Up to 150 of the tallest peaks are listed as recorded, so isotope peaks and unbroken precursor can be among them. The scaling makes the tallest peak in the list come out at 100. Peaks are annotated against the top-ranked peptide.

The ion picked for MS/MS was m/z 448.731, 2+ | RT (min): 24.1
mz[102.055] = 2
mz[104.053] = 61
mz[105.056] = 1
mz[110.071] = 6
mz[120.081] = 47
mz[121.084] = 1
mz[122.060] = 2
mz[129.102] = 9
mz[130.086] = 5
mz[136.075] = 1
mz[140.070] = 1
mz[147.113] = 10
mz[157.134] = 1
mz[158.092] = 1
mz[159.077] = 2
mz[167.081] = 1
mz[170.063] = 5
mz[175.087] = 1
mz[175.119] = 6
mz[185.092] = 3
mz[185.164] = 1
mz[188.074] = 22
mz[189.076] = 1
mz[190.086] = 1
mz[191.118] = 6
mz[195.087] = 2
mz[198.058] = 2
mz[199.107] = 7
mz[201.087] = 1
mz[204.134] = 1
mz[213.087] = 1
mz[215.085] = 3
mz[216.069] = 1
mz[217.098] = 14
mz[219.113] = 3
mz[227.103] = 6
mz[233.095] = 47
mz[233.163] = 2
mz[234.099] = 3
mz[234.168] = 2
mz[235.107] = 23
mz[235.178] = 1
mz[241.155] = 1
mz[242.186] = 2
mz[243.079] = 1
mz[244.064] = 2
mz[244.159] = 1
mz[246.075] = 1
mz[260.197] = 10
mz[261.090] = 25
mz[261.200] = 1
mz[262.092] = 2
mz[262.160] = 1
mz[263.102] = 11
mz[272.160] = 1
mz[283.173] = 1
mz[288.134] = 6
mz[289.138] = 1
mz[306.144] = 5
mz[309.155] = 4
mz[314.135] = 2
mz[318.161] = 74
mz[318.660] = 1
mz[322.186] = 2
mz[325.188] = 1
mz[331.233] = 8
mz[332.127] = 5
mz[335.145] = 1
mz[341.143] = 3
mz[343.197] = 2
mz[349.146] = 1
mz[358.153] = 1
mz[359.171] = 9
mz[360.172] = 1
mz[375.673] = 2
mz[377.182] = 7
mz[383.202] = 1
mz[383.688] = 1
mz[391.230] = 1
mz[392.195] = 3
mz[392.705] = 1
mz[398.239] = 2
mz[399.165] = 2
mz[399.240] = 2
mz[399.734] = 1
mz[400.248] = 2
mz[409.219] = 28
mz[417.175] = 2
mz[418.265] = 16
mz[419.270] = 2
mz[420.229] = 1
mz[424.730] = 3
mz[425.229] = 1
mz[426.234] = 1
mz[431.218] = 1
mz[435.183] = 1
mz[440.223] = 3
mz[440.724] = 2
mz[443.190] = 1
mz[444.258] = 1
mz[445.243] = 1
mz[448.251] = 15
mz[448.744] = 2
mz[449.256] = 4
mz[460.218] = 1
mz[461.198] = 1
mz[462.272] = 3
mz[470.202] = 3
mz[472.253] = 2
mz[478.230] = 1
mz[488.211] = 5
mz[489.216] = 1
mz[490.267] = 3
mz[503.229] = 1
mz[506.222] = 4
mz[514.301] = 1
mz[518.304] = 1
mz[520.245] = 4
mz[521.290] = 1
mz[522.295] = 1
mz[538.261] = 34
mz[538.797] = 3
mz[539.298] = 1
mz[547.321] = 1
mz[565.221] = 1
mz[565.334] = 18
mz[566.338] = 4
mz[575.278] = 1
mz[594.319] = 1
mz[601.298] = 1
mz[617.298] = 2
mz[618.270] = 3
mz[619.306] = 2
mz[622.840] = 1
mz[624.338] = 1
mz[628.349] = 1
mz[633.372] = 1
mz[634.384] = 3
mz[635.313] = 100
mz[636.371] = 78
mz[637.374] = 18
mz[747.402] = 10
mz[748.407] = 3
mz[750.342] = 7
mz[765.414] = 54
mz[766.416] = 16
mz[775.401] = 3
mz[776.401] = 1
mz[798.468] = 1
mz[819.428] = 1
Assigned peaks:
  147.11 y1 +K
  260.20 y2 +L
  331.23 y3 +A
  418.27 y4 +S
  565.33 y5 +F
  283.17 y5(2+)
  636.37 y6 +A
  765.41 y7 +E
  261.09 b2 +ME
  332.13 b3 +A
  750.34 b7
  129.10 y1-H2O
  130.09 y1-NH3
  242.19 y2-H2O
  547.32 y5-H2O
  747.40 y7-H2O
  243.08 b2-H2O
  233.10 a2
  159.08 internal SA
  191.12 internal AF-CO
  201.09 internal EA
  217.10 internal FS-H2O
  219.11 internal AF
  235.11 internal FS
  272.16 internal SAL
  288.13 internal AFS-H2O
  306.14 internal AFS
  377.18 internal AFSA
  102.06 immonium E
  104.05 immonium M
  120.08 immonium F
  105.06 immonium M M+1
  121.08 immonium F M+1
  234.10 a2 M+1
  261.20 y2 M+1
  262.09 b2 M+1
  289.14 internal AFS-H2O M+1
  419.27 y4 M+1
  566.34 y5 M+1
  637.37 y6 M+1
  748.41 y7-H2O M+1
  766.42 y7 M+1
Sequence: MEAFSALK
Estimated confidence: 0.99
Mods: none | Calculated mass: 895.4473 Da | Matched intensity: 53% | Bond coverage: 7 of 7 | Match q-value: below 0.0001 | Measured neutral mass: 895.447 Da | Order taken from the database: none

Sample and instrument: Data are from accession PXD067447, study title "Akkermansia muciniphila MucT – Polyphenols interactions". Sample: Akkermansia muciniphila ATCC BAA-835. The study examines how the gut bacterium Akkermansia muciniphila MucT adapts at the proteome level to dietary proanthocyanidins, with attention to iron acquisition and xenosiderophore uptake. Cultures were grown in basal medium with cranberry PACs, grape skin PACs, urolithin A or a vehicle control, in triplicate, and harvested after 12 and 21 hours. Conditions of this sample: strain: MucT (ATCC BAA-835); material: cells; medium: basal medium; treatment: vehicle control; time: 21 h. Protein cleavage by trypsin. Fragmentation by HCD; spectra measured on Orbitrap Exploris 480.